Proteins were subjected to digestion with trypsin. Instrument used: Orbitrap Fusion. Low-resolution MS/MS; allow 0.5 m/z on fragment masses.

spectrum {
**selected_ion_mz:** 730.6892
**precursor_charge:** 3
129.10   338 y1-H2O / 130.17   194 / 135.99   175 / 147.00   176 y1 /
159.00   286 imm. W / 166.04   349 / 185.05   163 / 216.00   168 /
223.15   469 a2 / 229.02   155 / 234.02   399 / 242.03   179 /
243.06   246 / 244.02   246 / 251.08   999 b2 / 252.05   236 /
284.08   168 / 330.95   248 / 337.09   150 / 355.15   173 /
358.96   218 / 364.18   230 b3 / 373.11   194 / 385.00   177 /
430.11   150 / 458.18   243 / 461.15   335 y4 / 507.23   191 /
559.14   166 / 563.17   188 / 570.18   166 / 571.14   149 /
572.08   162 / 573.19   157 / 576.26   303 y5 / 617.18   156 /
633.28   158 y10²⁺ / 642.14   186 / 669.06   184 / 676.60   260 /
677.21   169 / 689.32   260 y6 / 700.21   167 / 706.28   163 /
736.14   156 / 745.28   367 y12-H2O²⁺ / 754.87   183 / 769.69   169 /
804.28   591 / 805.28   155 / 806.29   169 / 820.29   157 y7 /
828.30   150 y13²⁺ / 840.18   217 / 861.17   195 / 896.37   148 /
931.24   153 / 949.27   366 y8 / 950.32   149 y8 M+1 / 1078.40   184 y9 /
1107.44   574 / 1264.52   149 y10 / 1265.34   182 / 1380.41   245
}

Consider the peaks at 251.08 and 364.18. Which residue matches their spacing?
Between the peaks lies a gap of 113.10, matching leucine or isoleucine (L/I), for which the residue mass is 113.08.

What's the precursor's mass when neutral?
Applying (m/z − 1.00728) × 3 yields 2189.046 Da.

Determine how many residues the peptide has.
18 residues.

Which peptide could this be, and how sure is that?
  LHIGDFKDWEEMIDTNVK: 0.99

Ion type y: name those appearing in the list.
y1, y4, y5, y6, y7, y8, y9, y10 and y13.

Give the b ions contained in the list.
b2 and b3.